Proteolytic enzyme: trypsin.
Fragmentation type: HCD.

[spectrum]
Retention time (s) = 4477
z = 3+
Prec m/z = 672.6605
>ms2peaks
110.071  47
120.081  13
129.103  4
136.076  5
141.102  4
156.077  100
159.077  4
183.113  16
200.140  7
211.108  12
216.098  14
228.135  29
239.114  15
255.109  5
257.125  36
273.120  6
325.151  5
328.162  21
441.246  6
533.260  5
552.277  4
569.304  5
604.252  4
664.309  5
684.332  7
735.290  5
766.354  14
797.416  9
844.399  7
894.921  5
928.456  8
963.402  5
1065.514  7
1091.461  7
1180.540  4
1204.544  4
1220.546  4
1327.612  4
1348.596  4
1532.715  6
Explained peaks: y1 +H at 156.077 | y2 +T at 257.125 | y3 +A at 328.162 | y4 +I at 441.246 | y5 +Q at 569.304 | y6 +D at 684.332 | y7 +L at 797.416 | y8 +M at 928.456 | y9 +H at 1065.514 | y9^2 at 533.260 | y10 +D at 1180.540 | y11 +F at 1327.612 | y11^2 at 664.309 | y13^2 +GF at 766.354 | y15^2 +GV at 844.399 | y16^2 +T at 894.921 | b2 +IN at 228.135 | y2-18 at 239.114 | y5-17 at 552.277 | b2-17 at 211.108 | a2 at 200.140 | int TG at 159.077 | int NT at 216.098 | int NTG-18 at 255.109 | int NTG at 273.120 | H immonium at 110.071 | F immonium at 120.081
Proposed sequence: INTGVGFFDHMLDQIATH, 0.99
Chemical formula: C90H134N24O27S
Theoretical neutral mass: 2014.9571 Da
Explained intensity: 85%
Bond coverage: 14 of 17
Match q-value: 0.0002